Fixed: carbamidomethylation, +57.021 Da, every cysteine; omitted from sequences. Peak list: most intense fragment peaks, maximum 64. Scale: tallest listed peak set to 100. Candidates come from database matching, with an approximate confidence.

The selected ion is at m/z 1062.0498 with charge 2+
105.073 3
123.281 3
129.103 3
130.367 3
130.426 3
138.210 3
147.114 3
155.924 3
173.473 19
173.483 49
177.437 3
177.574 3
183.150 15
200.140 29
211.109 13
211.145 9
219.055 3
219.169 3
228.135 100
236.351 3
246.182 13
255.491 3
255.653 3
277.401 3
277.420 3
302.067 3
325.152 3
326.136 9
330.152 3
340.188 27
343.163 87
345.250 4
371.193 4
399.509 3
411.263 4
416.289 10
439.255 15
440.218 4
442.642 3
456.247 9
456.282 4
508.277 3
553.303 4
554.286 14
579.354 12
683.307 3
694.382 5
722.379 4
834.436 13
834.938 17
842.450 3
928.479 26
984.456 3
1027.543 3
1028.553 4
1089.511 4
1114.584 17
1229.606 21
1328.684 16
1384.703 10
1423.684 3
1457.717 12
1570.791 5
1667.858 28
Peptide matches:
1) NLDLPLEVDSVSFDYAVVK [firm]
PTMs: none
Elemental formula: C97H151N21O32
Monoisotopic mass: 2122.0834 Da
Precursor mass error: +0.8 ppm
From protein: Glycosyl transferase, group 2 family protein (DVU_2059, Q72AD8)
Location: 167-185
Protein's organism: Nitratidesulfovibrio vulgaris
Measured neutral mass: 2122.085 Da
Fragment matches:
129.10,y1-18
147.11,y1
183.15,internal LP-28
200.14,a2
211.11,b2-17
211.15,internal LP
228.14,b2
246.18,y2
325.15,b3-18
326.14,b3-17
340.19,internal PLE
343.16,b3
345.25,y3
416.29,y4
439.26,internal LDLP
456.25,b4
553.30,b5
554.29,internal PLEVD
579.35,y5
694.38,y6
834.44,y15(2+)
834.94,y15(2+) iso1
928.48,y8
1027.54,y9
1028.55,y9 iso1
1114.58,y10
1229.61,y11
1328.68,y12
1457.72,y13
1570.79,y14
1667.86,y15

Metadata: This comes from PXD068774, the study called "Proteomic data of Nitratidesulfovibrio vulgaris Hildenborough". The sample was sourced from Nitratidesulfovibrio vulgaris str. Hildenborough. The study examines how the sulfonamide antibiotic sulfamethoxazole (SMX) affects the physiology and proteome of the sulfate-reducing bacterium Nitratidesulfovibrio vulgaris Hildenborough, which transforms SMX anaerobically. Triplicate cultures grown on hydrogen plus acetate with sulfate, with or without 100 µM SMX, and SMX cultures grown with lactate and sulfate were harvested in stationary phase for label-free shotgun proteomics. Sample conditions: strain: Hildenborough DSM 644; material: whole cell pellet; treatment: no sulfamethoxazole; dose: 0 µM; medium: hydrogen, acetate, sulfate; time: day 31, late stationary phase; extract: tryptic digest of crude extract. The proteins underwent trypsin digestion. Tandem mass spectra were obtained on Orbitrap Fusion by means of HCD fragmentation.